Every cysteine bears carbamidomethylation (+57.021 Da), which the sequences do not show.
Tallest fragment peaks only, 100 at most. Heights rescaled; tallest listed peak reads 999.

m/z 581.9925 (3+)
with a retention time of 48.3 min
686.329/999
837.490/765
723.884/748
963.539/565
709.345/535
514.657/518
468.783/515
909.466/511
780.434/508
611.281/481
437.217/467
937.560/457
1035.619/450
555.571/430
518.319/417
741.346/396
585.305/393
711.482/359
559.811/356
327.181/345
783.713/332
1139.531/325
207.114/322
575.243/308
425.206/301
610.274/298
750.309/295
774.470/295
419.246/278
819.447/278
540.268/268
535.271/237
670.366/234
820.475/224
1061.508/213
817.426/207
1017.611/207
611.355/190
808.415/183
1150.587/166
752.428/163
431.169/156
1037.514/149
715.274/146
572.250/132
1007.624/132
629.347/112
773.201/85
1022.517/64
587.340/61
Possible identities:
  ALLPAKQDVVVFQCR (99%)
Calculated mass: 1742.9502 Da
Precursor error: +3.2 ppm
Explained intensity: 32%
From protein: sulfate adenylyltransferase (CHLRE_02g107450v5, A8I3V3)
Location: 217-231
Measured neutral mass: 1742.956 Da
Stretches of unproven order: A1-L2, P4-K6, F12-R15
Peak identities:
- 419.246: b8++
- 468.783: b9++
- 518.319: b10++
- 610.274: y4
- 709.345: y5
- 723.884: y12++
- 780.434: y13++
- 808.415: y6
- 820.475: b8-NH3
- 837.490: b8
- 1017.611: b10-H2O
- 1022.517: y8
- 1035.619: b10
- 1150.587: y9

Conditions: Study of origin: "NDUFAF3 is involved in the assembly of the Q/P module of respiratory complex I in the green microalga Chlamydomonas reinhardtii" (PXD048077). The sample is from Chlamydomonas reinhardtii. Sample conditions: material: purified mitochondria; extract: immunoprecipitation eluate. The enzyme used for digestion was trypsin. Recorded on Q Exactive.